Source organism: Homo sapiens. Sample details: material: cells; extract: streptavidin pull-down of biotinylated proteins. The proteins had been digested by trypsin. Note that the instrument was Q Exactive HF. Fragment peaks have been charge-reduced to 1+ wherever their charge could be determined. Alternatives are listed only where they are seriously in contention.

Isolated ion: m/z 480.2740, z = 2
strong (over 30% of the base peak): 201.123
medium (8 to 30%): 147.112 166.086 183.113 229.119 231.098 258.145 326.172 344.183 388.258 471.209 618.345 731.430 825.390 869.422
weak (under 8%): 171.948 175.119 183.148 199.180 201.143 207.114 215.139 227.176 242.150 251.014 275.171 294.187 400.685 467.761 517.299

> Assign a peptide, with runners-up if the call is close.
  DLLTELQK - 0.99

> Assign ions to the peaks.
147.112 = y1 | 199.180 = internal LL-CO | 201.123 = a2 | 215.139 = internal LT | 227.176 = internal LL | 229.119 = b2 | 231.098 = internal TE | 242.150 = internal LQ | 258.145 = y2-NH3 | 275.171 = y2 | 326.172 = internal LTE-H2O | 344.183 = internal LTE | 388.258 = y3 | 517.299 = y4 | 618.345 = y5 | 731.430 = y6

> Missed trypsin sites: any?
The peptide contains none.